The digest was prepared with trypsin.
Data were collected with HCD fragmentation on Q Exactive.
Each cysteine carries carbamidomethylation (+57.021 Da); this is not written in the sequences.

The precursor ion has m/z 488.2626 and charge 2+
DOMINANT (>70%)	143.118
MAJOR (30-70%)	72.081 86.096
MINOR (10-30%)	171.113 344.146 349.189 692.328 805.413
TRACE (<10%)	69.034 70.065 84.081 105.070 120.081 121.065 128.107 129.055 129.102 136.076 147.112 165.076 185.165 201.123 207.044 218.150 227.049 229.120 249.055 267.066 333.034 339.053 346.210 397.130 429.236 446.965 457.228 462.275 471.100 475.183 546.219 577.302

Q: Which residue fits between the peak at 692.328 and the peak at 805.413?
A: A residue mass of 113.084, that of leucine or isoleucine (L/I), matches the observed gap of 113.085.

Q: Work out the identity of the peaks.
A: 72.08 [immonium V], 84.08 [immonium K-NH3], 86.10 [immonium L/I], 129.10 [y1-H2O], 143.12 [a2], 147.11 [y1], 171.11 [b2], 201.12 [y2-NH3], 218.15 [y2], 229.12 [ID internal], 344.15 [IDD internal], 349.19 [y3], 457.23 [IDDL internal], 462.28 [y4], 475.18 [DDLM internal], 577.30 [y5], 692.33 [y6], 805.41 [y7]

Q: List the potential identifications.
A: AVIDDLMAK
Match confidence: confident
Other possibilities: none close

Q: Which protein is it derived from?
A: Pectin acetylesterase 11 (PAE11, Q9FH82, Arabidopsis thaliana), residues 149 to 157; the same sequence is also encoded elsewhere (other genes: 3).